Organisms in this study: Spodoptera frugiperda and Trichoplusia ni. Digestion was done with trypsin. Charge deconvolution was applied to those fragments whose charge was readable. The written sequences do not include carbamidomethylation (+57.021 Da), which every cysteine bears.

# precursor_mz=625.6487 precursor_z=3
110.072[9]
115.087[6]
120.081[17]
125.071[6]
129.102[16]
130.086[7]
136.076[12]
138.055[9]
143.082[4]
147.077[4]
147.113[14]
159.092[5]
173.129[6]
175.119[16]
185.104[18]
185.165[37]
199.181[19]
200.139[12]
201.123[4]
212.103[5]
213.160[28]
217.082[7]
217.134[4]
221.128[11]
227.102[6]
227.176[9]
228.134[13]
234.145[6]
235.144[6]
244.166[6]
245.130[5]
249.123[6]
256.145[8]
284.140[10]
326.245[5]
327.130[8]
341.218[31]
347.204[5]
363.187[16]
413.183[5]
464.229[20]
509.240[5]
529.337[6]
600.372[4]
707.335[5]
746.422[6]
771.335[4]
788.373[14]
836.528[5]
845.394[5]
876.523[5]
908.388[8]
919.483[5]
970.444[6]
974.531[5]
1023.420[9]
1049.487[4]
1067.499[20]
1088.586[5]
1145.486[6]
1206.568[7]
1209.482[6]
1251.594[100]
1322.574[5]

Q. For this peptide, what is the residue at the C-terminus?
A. The residue is lysine (K).

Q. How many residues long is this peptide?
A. Residues: 16.

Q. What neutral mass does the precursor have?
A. 1873.924 Da, which is the difference m/z − 1.00728 multiplied by 3.

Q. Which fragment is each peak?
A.
* 185.165 = a2
* 341.218 = int IIN
* 213.160 = b2
* 120.081 = Imm-F
* 129.102 = y1-H2O
* 147.113 = y1
* 110.072 = Imm-H
* 1023.420 = y8
* 908.388 = y7
* 130.086 = y1-NH3
* 1209.482 = y10
* 1145.486 = y10-CH4SO
* 234.145 = y2
* 509.240 = y4
* 326.245 = b3
* 1322.574 = y11
* 707.335 = y6-CH4SO
* 771.335 = y6

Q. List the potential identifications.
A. VLIINLGEN[Deamidated]HFDM[Oxidation]QSK (prob. 98%)